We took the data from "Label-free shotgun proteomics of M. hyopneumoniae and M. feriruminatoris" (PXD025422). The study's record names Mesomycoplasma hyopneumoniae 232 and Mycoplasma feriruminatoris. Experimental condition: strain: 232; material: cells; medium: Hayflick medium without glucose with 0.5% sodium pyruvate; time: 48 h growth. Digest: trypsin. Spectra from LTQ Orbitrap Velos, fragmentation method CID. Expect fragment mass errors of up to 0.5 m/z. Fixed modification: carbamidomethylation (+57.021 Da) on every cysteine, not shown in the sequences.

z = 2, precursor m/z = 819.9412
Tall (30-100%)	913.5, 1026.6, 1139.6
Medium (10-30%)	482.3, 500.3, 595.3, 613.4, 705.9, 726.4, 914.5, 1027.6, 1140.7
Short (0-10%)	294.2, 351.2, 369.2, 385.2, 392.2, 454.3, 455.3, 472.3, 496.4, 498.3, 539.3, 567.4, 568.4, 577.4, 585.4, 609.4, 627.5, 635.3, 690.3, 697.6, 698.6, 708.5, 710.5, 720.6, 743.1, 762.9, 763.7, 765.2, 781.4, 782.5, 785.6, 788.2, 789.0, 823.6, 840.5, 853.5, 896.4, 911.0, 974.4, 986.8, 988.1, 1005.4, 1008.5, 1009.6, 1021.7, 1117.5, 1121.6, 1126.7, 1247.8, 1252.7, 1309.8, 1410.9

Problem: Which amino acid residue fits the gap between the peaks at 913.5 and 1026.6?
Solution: Delta = 113.1; match: leucine or isoleucine (L/I) (residue mass 113.1).

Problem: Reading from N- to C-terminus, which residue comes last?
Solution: Lysine, written K.

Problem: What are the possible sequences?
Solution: EVTGLIINPYFSGTK - 99%

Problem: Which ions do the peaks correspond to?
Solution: 392.2 y(4)+ | 539.3 y(5)+ | 913.5 y(8)+ | 1026.6 y(9)+ | 1139.6 y(10)+ | 1252.7 y(11)+ | 1309.8 y(12)+ | 1410.9 y(13)+ | 705.9 y(13)++ | 500.3 b(5)+ | 613.4 b(6)+ | 726.4 b(7)+ | 840.5 b(8)+ | 1247.8 b(11)+ | 781.4 y(7)-H2O+ | 896.4 y(8)-NH3+ | 1008.5 y(9)-H2O+ | 1121.6 y(10)-H2O+ | 369.2 b(4)-H2O+ | 482.3 b(5)-H2O+ | 595.3 b(6)-H2O+ | 708.5 b(7)-H2O+ | 823.6 b(8)-NH3+ | 472.3 a(5)+ | 585.4 a(6)+ | 914.5 y(8)+ iso1 | 1027.6 y(9)+ iso1 | 1140.7 y(10)+ iso1